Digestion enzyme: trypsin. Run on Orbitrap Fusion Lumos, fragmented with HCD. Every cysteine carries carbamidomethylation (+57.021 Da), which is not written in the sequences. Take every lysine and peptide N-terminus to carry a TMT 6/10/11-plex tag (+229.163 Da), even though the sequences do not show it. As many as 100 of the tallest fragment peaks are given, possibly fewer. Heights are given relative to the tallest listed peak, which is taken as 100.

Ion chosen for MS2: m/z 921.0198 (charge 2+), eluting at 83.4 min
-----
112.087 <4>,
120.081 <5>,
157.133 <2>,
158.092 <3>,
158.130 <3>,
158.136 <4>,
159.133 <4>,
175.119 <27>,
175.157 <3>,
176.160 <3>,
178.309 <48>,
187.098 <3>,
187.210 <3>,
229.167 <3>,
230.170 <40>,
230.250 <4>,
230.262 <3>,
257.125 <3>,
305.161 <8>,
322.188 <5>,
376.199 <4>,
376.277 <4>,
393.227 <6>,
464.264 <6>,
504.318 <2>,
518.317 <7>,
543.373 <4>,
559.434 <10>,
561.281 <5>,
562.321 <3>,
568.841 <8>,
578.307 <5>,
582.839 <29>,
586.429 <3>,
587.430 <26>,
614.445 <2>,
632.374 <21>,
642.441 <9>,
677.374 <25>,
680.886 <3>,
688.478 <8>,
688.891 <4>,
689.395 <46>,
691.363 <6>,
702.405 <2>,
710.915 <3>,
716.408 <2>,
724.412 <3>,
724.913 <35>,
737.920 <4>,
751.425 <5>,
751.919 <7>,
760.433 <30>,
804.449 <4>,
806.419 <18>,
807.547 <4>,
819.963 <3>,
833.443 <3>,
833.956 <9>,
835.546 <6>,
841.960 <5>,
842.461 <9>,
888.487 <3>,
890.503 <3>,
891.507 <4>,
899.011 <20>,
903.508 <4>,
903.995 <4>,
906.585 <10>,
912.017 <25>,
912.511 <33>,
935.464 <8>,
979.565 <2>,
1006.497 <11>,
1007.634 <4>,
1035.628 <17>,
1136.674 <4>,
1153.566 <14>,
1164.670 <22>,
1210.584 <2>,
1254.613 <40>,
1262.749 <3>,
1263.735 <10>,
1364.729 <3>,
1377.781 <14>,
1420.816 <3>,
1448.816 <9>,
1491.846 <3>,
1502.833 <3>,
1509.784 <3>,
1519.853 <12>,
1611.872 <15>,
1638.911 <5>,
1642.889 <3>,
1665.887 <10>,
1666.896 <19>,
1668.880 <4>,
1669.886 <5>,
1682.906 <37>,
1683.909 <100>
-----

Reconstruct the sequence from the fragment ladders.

Since the precursor at m/z 921.0198 has charge 2+, its neutral mass is 1840.025 Da.

From a start of water plus a proton (19.018), the y ions read from the C-terminal end:
y1 175.119: +156.101 = R
y2 322.188: +147.069 = F
y3 393.227: +71.039 = A
y4 464.264: +71.037 = A
y5 578.307: +114.043 = N
y6 677.374: +99.067 = V
y7 806.419: +129.045 = E
y8 935.464: +129.045 = E
y9 1006.497: +71.033 = A
y10 1153.566: +147.069 = F
y11 1254.613: +101.047 = T
From: last y ion; to: whole peptide (MH+); difference: 586.42 = K(+229.16) with the terminal +229.16

b ladder from the N-terminus, baseline proton = 1.007:
b1 587.430: +586.423 = K(+229.16) with the terminal +229.16
b2 688.478: +101.048 = T
b3 835.546: +147.068 = F
b4 906.585: +71.039 = A
b5 1035.628: +129.043 = E
b6 1164.670: +129.042 = E
b7 1263.735: +99.065 = V
b8 1377.781: +114.046 = N
b9 1448.816: +71.035 = A
b10 1519.853: +71.037 = A
Beyond the last b ion, up to the whole peptide (MH+, less water): 303.17 = a gap, perhaps F + R

For the matched peptide, KTFAEEVNAAFR, the calculated mass is 1840.025 Da.

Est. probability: 99%
Fragment annotation:
- imm R-NH3, 112.087
- imm F, 120.081
- y1-NH3, 158.092
- y1, 175.119
- intact tag, 230.170
- internal-NAA, 257.125
- y2-NH3, 305.161
- y2, 322.188
- y3-NH3, 376.199
- y3, 393.227
- y4, 464.264
- a1, 559.434
- y5-NH3, 561.281
- y5, 578.307
- b6(2+), 582.839
- b1, 587.430
- b7(2+), 632.374
- y6, 677.374
- b8-NH3(2+), 680.886
- b2, 688.478
- b8(2+), 689.395
- b9(2+), 724.913
- b10-H2O(2+), 751.425
- b10-NH3(2+), 751.919
- b10(2+), 760.433
- y7, 806.419
- a3, 807.547
- b3, 835.546
- b4, 906.585
- parent-H2O(2+), 912.017
- parent-NH3(2+), 912.511
- y8, 935.464
- y9, 1006.497
- a5, 1007.634
- b5, 1035.628
- a6, 1136.674
- y10, 1153.566
- b6, 1164.670
- y11, 1254.613
- b7, 1263.735
- b8, 1377.781
- a9, 1420.816
- b9, 1448.816
- b10-NH3, 1502.833
- b10, 1519.853